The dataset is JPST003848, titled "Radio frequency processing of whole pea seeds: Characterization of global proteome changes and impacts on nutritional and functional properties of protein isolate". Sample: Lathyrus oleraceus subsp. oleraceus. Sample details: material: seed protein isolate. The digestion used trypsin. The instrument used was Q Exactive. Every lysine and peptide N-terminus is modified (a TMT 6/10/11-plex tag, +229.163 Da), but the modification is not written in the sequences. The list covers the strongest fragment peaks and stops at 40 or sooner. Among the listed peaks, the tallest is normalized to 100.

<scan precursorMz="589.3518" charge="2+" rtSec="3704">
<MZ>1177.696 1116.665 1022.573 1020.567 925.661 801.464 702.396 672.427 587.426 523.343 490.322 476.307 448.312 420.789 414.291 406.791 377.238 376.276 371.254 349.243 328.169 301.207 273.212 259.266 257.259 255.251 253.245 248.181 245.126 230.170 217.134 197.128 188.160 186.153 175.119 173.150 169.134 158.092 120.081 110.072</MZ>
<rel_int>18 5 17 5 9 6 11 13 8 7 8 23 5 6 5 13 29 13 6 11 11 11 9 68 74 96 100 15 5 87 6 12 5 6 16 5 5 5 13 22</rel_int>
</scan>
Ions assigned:
imm F 120.081
y1-NH3 158.092
y1 175.119
tag ion 230.170
y2-NH3 245.126
a1 349.243
b1 377.238
a2 448.312
b2 476.307
b4 672.427
y6 702.396
y7 801.464
precursor 1177.696
Assignment: FVPVMLSR
Probability correct: 99%
Other possibilities: none in contention
Elemental formula: C52[13C]4H93N12[15N]O12S | Theoretical neutral mass: 1176.6892 Da | Bonds covered: 4 of 7 | Observed mass: 1176.689 Da | Residues the ladder does not order: P3-V4, M5-S7